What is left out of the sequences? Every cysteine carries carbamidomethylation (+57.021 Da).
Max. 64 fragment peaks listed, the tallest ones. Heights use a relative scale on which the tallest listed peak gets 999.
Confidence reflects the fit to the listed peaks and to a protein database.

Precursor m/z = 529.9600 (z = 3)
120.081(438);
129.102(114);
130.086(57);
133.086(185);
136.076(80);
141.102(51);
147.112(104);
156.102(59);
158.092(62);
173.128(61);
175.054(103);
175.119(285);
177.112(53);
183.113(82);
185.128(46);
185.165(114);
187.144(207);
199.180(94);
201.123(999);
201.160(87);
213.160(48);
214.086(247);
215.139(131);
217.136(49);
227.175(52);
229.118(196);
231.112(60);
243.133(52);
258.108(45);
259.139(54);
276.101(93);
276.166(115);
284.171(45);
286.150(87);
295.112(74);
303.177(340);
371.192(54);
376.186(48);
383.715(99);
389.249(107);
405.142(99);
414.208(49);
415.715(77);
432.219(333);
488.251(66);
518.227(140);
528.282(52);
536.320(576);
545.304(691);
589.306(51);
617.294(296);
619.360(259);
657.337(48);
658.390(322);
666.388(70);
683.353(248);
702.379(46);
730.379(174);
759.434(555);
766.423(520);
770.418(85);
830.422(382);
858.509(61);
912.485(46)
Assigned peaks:
175.119 y1 +R
303.177 y2 +Q
432.219 y3 +E
545.304 y4 +I
658.390 y5 +L
759.434 y6 +T
858.509 y7 +V
213.160 b2 +VL
488.251 b4 +M[Oxidation]Q
617.294 b5 +E
730.379 b6 +L
158.092 y1-NH3
286.150 y2-NH3
414.208 y3-H2O
528.282 y4-NH3
912.485 b8-H2O
185.165 a2
371.192 int QEL
405.142 int M[Oxidation]QE
518.227 int LM[Oxidation]QE
Proposed peptide: VLM[Oxidation]QELVTLIEQR
ID confidence: high
PTMs: oxidation on M3
Calculated mass: 1586.8702 Da
Error: -7.6 ppm
Explained intensity: 37%
Neutral mass: 1586.858 Da
Stretches of unproven order: V1-L2, M3-Q4

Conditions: Taxonomy: Homo sapiens. Recorded for this sample: run type: fraction series; strain: HEK293; material: cells; dose: 250 µg peptide; fraction: 03. Proteolysis was carried out with trypsin. Fragmentation mode: HCD.